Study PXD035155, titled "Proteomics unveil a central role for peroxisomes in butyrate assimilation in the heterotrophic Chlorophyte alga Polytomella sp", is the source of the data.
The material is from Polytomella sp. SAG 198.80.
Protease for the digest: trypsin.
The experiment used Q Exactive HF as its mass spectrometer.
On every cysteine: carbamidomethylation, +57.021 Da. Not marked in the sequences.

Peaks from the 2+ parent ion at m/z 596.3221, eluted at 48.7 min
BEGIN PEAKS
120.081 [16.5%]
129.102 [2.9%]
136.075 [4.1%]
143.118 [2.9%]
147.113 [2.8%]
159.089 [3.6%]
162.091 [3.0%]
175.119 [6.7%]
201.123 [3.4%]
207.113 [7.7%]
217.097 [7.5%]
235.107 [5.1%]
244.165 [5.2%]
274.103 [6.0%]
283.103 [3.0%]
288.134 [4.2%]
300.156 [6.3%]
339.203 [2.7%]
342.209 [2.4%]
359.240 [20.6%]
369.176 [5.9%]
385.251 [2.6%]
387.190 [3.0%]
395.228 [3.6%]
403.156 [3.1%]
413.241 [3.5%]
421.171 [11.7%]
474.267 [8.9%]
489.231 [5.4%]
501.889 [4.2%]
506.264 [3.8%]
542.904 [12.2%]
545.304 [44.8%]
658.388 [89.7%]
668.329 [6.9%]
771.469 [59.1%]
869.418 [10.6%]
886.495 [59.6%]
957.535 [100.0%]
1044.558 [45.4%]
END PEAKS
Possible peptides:
#1 FSADILADLAR | high
Chemical formula: C53H86N14O17 | Monoisotopic mass: 1190.6295 Da | Mass error: +0.1 ppm | Matched intensity: 84% | Backbone bonds with an ion: 9 of 10 | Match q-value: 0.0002 | Source protein: Uncharacterized protein (PPAR00522_LOCUS15349, A0A7S0VA47) | Location: 266-276 | Order not fixed by the main ion series: L9-A10
Labelled peaks:
BEGIN PEAKS
120.081 [16.5%] <immonium F>
129.102 [2.9%] <?>
136.075 [4.1%] <?>
143.118 [2.9%] <?>
147.113 [2.8%] <?>
159.089 [3.6%] <?>
162.091 [3.0%] <?>
175.119 [6.7%] <y(1)>
201.123 [3.4%] <?>
207.113 [7.7%] <a(2)>
217.097 [7.5%] <b(2)-H2O>
235.107 [5.1%] <b(2)>
244.165 [5.2%] <?>
274.103 [6.0%] <internal SAD>
283.103 [3.0%] <?>
288.134 [4.2%] <b(3)-H2O>
300.156 [6.3%] <internal ADI>
339.203 [2.7%] <?>
342.209 [2.4%] <?>
359.240 [20.6%] <y(3)>
369.176 [5.9%] <?>
385.251 [2.6%] <?>
387.190 [3.0%] <?>
395.228 [3.6%] <?>
403.156 [3.1%] <b(4)-H2O>
413.241 [3.5%] <internal ADIL>
421.171 [11.7%] <b(4)>
474.267 [8.9%] <y(4)>
489.231 [5.4%] <?>
501.889 [4.2%] <?>
506.264 [3.8%] <?>
542.904 [12.2%] <?>
545.304 [44.8%] <y(5)>
658.388 [89.7%] <y(6)>
668.329 [6.9%] <?>
771.469 [59.1%] <y(7)>
869.418 [10.6%] <?>
886.495 [59.6%] <y(8)>
957.535 [100.0%] <y(9)>
1044.558 [45.4%] <y(10)>
END PEAKS